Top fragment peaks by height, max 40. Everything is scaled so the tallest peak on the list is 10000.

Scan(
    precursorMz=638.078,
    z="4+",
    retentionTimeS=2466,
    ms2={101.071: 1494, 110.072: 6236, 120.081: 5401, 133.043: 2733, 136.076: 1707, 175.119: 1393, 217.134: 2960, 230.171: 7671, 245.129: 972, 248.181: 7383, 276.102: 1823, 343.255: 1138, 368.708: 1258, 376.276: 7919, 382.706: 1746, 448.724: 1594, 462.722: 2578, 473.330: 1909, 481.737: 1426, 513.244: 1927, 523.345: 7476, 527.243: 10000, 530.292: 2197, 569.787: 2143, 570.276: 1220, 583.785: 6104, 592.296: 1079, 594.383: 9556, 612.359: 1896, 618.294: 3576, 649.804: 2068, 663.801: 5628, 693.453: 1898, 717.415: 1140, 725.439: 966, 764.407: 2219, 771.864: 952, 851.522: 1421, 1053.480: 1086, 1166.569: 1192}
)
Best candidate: [TMT6plex]-GWGPHC[Carbamidomethyl]EIC[Carbamidomethyl]PFQGTVAFK[TMT6plex] [almost certain]
Modified residues: a TMT 6/10/11-plex tag on the N-terminus, carbamidomethylation on C6, carbamidomethylation on C9 and a TMT 6/10/11-plex tag on K18 | Monoisotopic mass: 2548.2761 Da | Explained intensity: 72% | Cleavages seen: 11 of 17 | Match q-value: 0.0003 | From protein: Fibrillin-1 (FBN1, P35555) | Location: 2370-2387 | Protein's organism: Homo sapiens
Marked peaks: immonium Q = 101.07 | immonium H = 110.07 | immonium F = 120.08 | immonium C(cam) = 133.04 | int PF-28 = 217.13 | cleaved tag = 230.17 | int PF = 245.13 | y1 = 376.28 | b5^2 = 382.71 | b6^2 = 462.72 | y2 = 523.35 | b7^2 = 527.24 | b3 = 530.29 | b8^2 = 583.79 | y3 = 594.38 | y9^2 = 612.36 | b9^2 = 663.80 | y4 = 693.45 | b5 = 764.41 | y6 = 851.52 | b7 = 1053.48 | b8 = 1166.57

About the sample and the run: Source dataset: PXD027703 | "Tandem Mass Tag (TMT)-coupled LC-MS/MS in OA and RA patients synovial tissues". Sampled organism(s): Homo sapiens. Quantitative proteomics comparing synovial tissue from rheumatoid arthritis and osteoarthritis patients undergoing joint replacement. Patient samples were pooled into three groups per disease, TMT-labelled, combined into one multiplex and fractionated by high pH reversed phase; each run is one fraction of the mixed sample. Experimental condition: run type: fraction series; material: synovial tissue; mixed groups: rheumatoid arthritis pools and osteoarthritis pools; extract: high pH reversed-phase peptide fraction. For digestion, trypsin was used. Instrument = Q Exactive; fragmentation = HCD.